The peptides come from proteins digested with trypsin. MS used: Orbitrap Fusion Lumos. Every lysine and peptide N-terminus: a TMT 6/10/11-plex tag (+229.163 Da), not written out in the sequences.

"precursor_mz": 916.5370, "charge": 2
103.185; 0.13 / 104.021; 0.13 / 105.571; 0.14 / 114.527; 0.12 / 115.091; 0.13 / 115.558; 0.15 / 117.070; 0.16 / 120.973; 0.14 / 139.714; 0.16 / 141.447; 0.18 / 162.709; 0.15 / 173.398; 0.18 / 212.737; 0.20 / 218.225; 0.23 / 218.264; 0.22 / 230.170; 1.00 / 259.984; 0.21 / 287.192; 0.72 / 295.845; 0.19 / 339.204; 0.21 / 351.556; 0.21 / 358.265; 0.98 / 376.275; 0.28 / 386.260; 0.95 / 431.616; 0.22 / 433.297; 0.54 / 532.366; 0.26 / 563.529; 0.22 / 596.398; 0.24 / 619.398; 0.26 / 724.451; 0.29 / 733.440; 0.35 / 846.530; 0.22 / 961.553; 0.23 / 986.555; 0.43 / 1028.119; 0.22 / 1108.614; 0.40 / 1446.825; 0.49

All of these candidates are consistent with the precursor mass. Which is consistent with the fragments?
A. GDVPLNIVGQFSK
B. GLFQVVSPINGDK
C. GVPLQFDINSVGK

Option C.

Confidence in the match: near certain, 99%
What each peak is: y1 376.28, y2 433.30, y3 532.37, y4 619.40, y5 733.44, y6 846.53, y7 961.55, y8 1108.61, y11 1446.83, b1 287.19, b2 386.26, b4 596.40, b5 724.45, b7 986.56, a2 358.27, internal PLQ 339.20, whole tag 230.17